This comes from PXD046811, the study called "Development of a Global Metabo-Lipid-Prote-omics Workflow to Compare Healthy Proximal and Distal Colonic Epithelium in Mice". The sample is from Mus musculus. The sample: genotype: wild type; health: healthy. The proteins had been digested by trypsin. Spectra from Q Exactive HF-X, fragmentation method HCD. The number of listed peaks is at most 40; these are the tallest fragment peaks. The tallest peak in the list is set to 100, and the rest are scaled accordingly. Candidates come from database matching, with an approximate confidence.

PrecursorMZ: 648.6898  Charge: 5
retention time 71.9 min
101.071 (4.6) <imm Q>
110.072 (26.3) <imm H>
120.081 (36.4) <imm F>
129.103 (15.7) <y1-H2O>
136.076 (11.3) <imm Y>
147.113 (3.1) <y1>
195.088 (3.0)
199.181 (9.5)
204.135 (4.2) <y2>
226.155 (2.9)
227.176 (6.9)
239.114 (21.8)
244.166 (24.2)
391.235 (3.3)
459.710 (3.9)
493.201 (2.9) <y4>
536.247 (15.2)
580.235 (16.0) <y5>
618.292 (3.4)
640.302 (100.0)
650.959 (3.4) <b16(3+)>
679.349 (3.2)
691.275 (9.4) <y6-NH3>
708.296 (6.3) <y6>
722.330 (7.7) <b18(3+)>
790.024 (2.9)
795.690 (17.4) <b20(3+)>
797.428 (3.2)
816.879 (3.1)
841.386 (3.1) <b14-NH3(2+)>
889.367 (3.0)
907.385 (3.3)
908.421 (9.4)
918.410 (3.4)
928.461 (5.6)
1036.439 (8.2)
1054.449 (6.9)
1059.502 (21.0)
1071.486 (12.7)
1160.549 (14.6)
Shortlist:
* KVMWNTAVHSEFMHDHVDYGFQSC[Carbamidomethyl]EGK, very likely
Modified residues: carbamidomethylation on C24
Protein match: Glutathione reductase, mitochondrial (Gsr, P47791)
Location: 89-115
Neutral mass: 3238.413 Da